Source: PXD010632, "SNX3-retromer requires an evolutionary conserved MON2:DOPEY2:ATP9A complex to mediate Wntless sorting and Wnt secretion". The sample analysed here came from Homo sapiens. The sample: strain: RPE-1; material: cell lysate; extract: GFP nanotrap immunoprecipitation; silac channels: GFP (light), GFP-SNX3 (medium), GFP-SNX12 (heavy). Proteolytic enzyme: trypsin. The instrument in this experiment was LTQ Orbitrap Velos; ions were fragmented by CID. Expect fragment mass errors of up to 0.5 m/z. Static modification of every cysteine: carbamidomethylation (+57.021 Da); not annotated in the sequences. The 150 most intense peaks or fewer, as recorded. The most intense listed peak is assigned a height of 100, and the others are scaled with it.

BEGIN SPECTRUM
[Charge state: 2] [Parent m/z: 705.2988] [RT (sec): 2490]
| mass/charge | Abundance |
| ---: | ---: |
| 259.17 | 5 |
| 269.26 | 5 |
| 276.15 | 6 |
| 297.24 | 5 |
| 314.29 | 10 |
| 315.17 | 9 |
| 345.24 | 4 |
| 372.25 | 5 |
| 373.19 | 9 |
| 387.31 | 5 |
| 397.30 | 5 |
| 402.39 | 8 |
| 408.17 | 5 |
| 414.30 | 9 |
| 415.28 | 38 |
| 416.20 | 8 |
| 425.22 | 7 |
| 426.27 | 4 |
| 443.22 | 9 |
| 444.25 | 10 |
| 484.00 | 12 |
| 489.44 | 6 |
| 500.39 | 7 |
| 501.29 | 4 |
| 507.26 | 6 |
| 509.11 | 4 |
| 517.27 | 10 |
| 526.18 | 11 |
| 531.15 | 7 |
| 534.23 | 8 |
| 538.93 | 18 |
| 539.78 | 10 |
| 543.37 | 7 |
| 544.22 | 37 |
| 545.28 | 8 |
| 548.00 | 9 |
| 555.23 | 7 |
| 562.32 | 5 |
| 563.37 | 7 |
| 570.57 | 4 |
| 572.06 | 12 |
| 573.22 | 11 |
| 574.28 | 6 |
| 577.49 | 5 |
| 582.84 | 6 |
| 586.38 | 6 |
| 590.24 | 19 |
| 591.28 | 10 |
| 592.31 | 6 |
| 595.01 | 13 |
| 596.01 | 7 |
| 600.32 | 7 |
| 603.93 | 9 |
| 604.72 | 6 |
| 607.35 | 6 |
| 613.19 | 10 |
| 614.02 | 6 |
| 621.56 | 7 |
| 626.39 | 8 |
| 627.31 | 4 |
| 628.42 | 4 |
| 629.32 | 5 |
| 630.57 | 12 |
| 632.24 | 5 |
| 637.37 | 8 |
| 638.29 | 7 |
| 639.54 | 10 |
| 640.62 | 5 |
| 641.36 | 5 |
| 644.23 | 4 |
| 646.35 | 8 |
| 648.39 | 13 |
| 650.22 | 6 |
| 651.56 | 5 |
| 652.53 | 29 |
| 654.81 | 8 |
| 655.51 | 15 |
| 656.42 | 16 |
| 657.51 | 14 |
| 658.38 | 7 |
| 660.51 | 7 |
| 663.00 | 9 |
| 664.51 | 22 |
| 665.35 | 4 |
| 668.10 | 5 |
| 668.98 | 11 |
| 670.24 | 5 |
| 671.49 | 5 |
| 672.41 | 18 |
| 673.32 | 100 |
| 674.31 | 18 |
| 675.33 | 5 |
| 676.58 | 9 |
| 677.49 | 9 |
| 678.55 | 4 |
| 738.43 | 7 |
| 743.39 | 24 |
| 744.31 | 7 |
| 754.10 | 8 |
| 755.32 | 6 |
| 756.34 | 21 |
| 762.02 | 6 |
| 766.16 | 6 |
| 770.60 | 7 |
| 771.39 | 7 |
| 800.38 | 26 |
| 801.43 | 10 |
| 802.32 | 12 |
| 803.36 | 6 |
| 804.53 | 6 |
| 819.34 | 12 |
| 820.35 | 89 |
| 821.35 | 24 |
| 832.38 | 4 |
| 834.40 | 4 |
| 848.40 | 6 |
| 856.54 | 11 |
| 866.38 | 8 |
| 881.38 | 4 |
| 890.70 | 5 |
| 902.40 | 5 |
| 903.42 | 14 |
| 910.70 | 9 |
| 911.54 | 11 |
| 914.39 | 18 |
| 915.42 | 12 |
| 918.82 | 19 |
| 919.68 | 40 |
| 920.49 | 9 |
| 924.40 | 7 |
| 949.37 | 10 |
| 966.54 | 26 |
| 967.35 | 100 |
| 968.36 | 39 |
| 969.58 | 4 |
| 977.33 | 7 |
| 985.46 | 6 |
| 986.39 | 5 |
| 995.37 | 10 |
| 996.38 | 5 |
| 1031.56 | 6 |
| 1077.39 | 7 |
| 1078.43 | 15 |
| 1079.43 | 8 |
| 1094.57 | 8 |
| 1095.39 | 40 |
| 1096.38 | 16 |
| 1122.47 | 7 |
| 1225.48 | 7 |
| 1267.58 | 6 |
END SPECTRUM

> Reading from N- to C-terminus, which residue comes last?
R (arginine).

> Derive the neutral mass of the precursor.
The value is 1408.583 Da, the product of (m/z − 1.00728) and 2.

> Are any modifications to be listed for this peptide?
Yes, record oxidation on M7 and a heavy SILAC label on R12.

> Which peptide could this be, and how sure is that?
GGAEQFM[+15.9949]EETER[+10.0083] (secure, 99%)

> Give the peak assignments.
y5 = 673.32; y7 = 967.35; y6 = 820.35; y8 = 1095.39; y7 isotope = 968.36; y3 = 415.28; y4 = 544.22; y6 isotope = 821.35; b6 = 590.24; y5 isotope = 674.31; b10-H2O or y8-NH3 = 1078.43; y10^2 = 648.39; y6-H2O = 802.32; y4-H2O = 526.18; b9 = 995.37; y2 = 314.29; y7-H2O = 949.37; b5 = 443.22; y4 isotope = 545.28; b8 = 866.38; y3 isotope = 416.20; y8-H2O = 1077.39; b9-H2O = 977.33; b5-H2O = 425.22; b11 = 1225.48; b8-H2O = 848.40; b9 isotope = 996.38